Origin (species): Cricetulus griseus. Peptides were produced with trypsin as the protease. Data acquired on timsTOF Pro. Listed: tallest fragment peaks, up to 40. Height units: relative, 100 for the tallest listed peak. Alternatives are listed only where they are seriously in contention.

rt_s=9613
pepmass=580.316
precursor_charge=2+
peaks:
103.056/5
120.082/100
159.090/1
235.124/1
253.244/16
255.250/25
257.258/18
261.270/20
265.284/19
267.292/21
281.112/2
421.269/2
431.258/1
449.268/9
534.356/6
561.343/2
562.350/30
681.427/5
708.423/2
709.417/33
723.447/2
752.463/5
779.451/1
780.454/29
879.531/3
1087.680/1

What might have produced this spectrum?
[TMTpro]-GSIFAVFD
Match confidence: secure, 98%

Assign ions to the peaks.
y2 (281.11); b2 (449.27); b3 (562.35); b4 (709.42); b5 (780.45); b6 (879.53); b2-H2O (431.26); a2 (421.27); a3 (534.36); a4 (681.43); a5 (752.46); imm(F) (120.08)

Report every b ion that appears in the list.
b2, b3, b4, b5 and b6.

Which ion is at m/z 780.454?
The peak at m/z 780.454 is assigned to b5, which represents the first 5 residues (GSIFA), charge 1+.

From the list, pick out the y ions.
y2.

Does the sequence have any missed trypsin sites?
No, none.